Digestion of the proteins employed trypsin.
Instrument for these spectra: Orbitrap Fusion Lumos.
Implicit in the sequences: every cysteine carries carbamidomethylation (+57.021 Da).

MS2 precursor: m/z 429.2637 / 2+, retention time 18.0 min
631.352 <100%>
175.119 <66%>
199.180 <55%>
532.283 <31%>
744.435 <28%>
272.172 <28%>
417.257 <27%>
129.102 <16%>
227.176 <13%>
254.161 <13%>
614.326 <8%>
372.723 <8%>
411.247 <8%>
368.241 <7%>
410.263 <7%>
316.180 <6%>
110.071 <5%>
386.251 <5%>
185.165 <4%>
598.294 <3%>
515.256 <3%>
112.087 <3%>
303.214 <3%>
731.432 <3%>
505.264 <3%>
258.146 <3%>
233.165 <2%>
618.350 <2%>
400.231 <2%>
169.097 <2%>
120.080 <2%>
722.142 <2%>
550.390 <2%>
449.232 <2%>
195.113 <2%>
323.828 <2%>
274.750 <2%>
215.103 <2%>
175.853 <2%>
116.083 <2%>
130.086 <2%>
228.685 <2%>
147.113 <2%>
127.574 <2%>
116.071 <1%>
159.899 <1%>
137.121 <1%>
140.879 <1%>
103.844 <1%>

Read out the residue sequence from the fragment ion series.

Taking the precursor at m/z 429.2637 with its charge of 2+, we get a neutral mass of 856.513 Da.

Start at 19.018 (water plus a proton) and follow the y series from the C-terminus:
y1 175.119: +156.101 = R
y2 303.214: +128.095 = K
y3 417.257: +114.043 = N
y4 532.283: +115.026 = D
y5 631.352: +99.069 = V
y6 744.435: +113.083 = L/I
Gap between the last y ion and the whole peptide (MH+): 113.09 = L/I

Peptide matched to the spectrum: IIVDNKR, computed mass 856.513 Da. These steps cannot tell L from I.

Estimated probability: 0.99
Peak labels: 112.087 = immonium R-NH3 | 175.119 = y1 | 199.180 = a2 | 215.103 = int(VD) | 227.176 = b2 | 303.214 = y2 | 316.180 = y5^2 | 372.723 = y6^2 | 400.231 = y3-NH3 | 417.257 = y3 | 515.256 = y4-NH3 | 532.283 = y4 | 614.326 = y5-NH3 | 631.352 = y5 | 744.435 = y6